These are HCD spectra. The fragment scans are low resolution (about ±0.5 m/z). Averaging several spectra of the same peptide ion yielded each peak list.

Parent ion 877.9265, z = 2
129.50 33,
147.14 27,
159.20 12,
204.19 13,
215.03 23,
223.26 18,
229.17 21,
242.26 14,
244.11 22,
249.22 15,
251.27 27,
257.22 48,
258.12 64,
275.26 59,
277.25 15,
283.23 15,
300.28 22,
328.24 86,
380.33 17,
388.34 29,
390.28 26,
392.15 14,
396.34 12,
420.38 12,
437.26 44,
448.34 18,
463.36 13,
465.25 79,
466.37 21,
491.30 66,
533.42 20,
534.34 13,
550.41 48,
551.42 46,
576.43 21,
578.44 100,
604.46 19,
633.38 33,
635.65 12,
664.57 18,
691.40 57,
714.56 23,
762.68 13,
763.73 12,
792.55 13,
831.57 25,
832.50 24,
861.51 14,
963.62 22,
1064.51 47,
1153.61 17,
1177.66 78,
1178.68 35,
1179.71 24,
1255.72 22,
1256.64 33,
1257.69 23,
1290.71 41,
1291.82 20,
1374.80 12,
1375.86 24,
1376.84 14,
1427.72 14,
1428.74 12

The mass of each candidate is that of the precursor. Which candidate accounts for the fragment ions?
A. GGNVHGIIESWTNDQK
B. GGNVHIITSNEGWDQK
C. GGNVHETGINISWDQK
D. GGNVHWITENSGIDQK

The peptide is GGNVHIITSNEGWDQK (B). Ion matches (b and y): 11 for A, 21 for B, 12 for C and 10 for D.

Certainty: 99%
What each peak is: 147.14 is y1, 159.20 is immonium W, 229.17 is b3, 257.22 is y2-H2O, 275.26 is y2, 300.28 is a4, 328.24 is b4, 390.28 is y3, 437.26 is a5, 448.34 is b5-NH3, 465.25 is b5, 466.37 is b5 isotope, 550.41 is a6, 576.43 is y4, 578.44 is b6, 633.38 is y5, 691.40 is b7, 714.56 is y12++, 792.55 is b8, 861.51 is b9-H2O, 963.62 is y8, 1064.51 is y9, 1177.66 is y10, 1178.68 is y10 isotope, 1290.71 is y11, 1291.82 is y11 isotope, 1427.72 is y12, 1428.74 is y12 isotope